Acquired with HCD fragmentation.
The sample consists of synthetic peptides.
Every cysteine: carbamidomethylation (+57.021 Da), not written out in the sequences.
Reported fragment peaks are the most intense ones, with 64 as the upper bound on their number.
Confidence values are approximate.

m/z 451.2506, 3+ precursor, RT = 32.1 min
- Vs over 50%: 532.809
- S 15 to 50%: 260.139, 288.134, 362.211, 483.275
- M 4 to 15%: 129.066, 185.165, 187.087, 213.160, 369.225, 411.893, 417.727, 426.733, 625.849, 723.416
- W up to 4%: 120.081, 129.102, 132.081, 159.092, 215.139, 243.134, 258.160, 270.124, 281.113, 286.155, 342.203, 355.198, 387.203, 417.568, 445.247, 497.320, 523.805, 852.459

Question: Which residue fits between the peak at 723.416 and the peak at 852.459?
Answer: The distance between the peaks is 129.043, which fits the residue mass of glutamate (E), 129.043.

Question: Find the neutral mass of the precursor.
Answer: 1350.730 Da, which is the difference m/z − 1.00728 multiplied by 3.

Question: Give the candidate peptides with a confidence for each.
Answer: TWVLEPEKPPR
How sure: firm, 99%

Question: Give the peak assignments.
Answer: Imm-W (159.092), VL-CO internal (185.165), VL internal (213.160), LE-CO internal (215.139), LE internal (243.134), WV-CO internal (258.160), a2 (260.139), b2-H2O (270.124), WV internal (286.155), b2 (288.134), VLE internal (342.203), PEK internal (355.198), y6++ (362.211), y3 (369.225), b3 (387.203), y10+++ (417.568), y7-H2O++ (417.727), y7++ (426.733), precursor-H2O+++ (445.247), y8++ (483.275), y4 (497.320), y9-H2O++ (523.805), y9++ (532.809), y10++ (625.849), y6 (723.416), y7 (852.459)